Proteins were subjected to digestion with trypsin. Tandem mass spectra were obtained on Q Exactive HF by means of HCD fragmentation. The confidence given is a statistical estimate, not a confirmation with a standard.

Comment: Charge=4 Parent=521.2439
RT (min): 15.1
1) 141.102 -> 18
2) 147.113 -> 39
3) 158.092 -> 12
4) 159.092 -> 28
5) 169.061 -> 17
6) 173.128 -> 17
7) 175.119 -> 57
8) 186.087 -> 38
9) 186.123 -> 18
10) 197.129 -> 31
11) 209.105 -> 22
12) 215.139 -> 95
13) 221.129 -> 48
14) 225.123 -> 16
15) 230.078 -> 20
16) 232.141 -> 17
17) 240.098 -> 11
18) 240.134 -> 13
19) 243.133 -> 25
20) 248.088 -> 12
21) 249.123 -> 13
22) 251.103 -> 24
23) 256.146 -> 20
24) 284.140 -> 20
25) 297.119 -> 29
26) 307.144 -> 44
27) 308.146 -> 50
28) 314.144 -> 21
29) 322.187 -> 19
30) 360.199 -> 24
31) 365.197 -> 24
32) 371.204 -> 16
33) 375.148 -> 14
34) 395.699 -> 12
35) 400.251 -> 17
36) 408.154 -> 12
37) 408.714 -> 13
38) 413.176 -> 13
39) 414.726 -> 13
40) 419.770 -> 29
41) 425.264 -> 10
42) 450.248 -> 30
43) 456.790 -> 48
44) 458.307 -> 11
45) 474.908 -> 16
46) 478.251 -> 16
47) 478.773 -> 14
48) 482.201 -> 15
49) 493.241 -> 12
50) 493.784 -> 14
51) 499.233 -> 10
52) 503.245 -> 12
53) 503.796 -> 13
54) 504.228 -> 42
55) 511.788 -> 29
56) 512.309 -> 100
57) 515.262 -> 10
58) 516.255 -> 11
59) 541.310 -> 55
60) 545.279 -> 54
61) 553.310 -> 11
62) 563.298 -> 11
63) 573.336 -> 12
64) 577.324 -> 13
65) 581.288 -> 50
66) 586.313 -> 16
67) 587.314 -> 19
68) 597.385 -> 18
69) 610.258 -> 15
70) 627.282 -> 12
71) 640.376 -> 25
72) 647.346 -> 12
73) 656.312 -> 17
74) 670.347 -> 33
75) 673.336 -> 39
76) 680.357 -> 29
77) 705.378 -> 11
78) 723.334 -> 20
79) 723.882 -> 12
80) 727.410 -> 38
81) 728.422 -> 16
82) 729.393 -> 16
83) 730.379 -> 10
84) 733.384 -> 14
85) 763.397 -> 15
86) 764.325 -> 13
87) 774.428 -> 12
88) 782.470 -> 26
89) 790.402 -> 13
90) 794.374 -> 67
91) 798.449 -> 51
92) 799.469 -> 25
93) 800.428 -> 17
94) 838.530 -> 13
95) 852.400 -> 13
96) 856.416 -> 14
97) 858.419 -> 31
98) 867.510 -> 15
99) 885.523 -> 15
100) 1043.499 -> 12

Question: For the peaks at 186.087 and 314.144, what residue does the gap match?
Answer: The gap is 128.057, which matches glutamine (Q), residue mass 128.059.

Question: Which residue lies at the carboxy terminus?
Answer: Arginine, symbol R.

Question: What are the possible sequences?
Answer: QGQQGQPWEGQGQQGQQGR
Confidence in the match: 0.99

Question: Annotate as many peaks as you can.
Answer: a2 158.092; imm W 159.092; b2-NH3 169.061; y1 175.119; b2 186.087; y2 232.141; b3-NH3 297.119; b3 314.144; y3 360.199; b5-NH3 482.201; b5 499.233; y5 545.279; b6-NH3 610.258; b6 627.282; y6-NH3 656.312; y6 673.336; y8 858.419; y10 1043.499

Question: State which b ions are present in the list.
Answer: b2, b3, b5 and b6.

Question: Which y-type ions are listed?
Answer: y1, y2, y3, y5, y6, y8 and y10.